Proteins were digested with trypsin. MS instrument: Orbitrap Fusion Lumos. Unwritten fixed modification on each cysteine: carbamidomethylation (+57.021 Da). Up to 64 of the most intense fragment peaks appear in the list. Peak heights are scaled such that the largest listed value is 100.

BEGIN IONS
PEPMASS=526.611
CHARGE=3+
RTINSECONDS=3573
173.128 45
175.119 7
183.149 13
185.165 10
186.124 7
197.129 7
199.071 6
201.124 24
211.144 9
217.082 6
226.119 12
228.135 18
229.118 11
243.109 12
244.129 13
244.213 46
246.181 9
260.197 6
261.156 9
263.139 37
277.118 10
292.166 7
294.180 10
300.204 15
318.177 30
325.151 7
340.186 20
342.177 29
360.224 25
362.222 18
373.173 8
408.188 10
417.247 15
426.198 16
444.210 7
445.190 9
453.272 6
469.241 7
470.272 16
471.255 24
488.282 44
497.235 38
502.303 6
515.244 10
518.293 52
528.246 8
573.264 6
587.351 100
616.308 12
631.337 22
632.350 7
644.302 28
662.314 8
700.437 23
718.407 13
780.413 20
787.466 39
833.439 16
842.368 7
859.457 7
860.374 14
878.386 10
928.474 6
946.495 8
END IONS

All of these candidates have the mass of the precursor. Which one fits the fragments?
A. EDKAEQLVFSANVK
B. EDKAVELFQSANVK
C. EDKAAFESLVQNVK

Answer: C
Tally of matched b and y ions: 5 for A, 5 for B and 12 for C.

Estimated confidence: 99%
Annotated peaks:
y2+: 246.181
y3+: 360.224
y4+: 488.282
y5+: 587.351
y5++: 294.180
y6+: 700.437
y7+: 787.466
b3+: 373.173
b4+: 444.210
b5+: 515.244
b6+: 662.314
b8+: 878.386
y4-H2O+: 470.272
y4-NH3+: 471.255
b4-H2O+: 426.198
b5-H2O+: 497.235
b6-H2O+: 644.302
b8-H2O+: 860.374
a2+: 217.082
VQN internal: 342.177
Likely interfering peptide: KYPIEIDSITVGNK, 3+, precursor 526.29. Ions: y2+ 261.156, b2+ 292.166, y3+ 318.177, y4+ 417.247, b4+ 502.303, y5+ 518.293, y7+ 718.407, y8+ 833.439, b7+ 859.457